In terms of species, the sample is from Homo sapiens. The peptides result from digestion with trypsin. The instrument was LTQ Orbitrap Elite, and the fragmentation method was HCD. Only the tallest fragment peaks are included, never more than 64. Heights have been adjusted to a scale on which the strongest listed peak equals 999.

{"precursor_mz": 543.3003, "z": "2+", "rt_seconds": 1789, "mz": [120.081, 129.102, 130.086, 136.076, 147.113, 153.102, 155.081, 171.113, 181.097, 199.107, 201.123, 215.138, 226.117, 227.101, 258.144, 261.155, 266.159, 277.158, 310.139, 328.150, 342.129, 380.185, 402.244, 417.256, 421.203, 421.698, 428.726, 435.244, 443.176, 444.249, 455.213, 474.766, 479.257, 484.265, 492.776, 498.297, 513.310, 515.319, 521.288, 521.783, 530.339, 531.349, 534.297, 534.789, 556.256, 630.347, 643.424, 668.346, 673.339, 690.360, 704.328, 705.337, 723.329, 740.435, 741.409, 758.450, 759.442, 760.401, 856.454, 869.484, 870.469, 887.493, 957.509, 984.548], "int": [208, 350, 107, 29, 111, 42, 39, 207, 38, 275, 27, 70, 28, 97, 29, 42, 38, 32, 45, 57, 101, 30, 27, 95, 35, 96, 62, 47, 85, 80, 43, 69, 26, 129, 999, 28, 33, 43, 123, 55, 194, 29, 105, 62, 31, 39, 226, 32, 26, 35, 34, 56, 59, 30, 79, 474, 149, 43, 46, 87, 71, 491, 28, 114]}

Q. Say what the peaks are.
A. 147.113 [y1]; 261.155 [y2]; 417.256 [y3]; 530.339 [y4]; 643.424 [y5]; 758.450 [y6]; 887.493 [y7]; 444.249 [y7(2+)]; 984.548 [y8]; 492.776 [y8(2+)]; 199.107 [b2]; 328.150 [b3]; 443.176 [b4]; 556.256 [b5]; 129.102 [y1-H2O]; 130.086 [y1-NH3]; 513.310 [y4-NH3]; 740.435 [y6-H2O]; 869.484 [y7-H2O]; 870.469 [y7-NH3]; 435.244 [y7-H2O(2+)]; 484.265 [y8-NH3(2+)]; 181.097 [b2-H2O]; 310.139 [b3-H2O]; 171.113 [a2]; 534.297 [precursor-H2O(2+)]; 534.789 [precursor-NH3(2+)]; 227.101 [internal-PE]; 342.129 [internal-PED]; 455.213 [internal-PEDI]

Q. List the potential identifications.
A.
  TPEDILRNK, probability 99%

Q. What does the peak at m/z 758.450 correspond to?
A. The identity of the m/z 758.450 peak is y6: the last 6 residues (DILRNK), charge 1+.

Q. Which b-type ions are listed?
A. b2, b3, b4 and b5.